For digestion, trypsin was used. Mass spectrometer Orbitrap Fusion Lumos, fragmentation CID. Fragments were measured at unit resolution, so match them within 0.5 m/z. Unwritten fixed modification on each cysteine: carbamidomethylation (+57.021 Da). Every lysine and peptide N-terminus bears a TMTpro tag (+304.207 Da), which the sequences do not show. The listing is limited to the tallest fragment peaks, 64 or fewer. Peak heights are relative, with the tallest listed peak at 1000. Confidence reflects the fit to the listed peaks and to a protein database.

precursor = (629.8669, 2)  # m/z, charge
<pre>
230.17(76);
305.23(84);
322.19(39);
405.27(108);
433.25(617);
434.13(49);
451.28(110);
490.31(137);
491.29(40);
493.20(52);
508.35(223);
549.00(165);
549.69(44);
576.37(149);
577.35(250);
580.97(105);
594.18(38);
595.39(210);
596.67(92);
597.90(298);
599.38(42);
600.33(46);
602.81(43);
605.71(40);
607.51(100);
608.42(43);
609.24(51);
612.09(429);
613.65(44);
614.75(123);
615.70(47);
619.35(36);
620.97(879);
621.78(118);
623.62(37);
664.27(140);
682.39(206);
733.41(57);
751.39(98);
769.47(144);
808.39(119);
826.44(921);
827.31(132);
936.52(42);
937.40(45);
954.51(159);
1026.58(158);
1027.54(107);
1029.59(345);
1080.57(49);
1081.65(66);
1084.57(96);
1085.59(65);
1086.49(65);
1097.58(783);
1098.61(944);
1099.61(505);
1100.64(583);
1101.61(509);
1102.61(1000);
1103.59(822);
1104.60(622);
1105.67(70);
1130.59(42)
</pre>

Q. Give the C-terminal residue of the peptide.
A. K, that is, lysine.

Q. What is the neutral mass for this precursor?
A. By the relation M = (m/z − 1.00728) × 2, M is 1257.719 Da.

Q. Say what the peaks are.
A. {"y1": 451.28, "y2": 508.35, "y3": 595.39, "y4": 682.39, "y5": 769.47, "y6": 826.44, "b1": 433.25, "b2": 490.31, "b3": 577.35, "b4": 664.27, "b5": 751.39, "b6": 808.39, "b5-18": 733.41, "a1": 405.27, "precursor-18^2+": 620.97, "b1 iso1": 434.13, "y6 iso1": 827.31}

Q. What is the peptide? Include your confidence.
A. QGSSSGK
Est. probability: 99%

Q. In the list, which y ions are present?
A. y1, y2, y3, y4, y5 and y6.

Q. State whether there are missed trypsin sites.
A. No missed sites.

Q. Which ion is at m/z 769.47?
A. Ion y5 is the peak at m/z 769.47: the last 5 residues (SSSGK), charge 1+.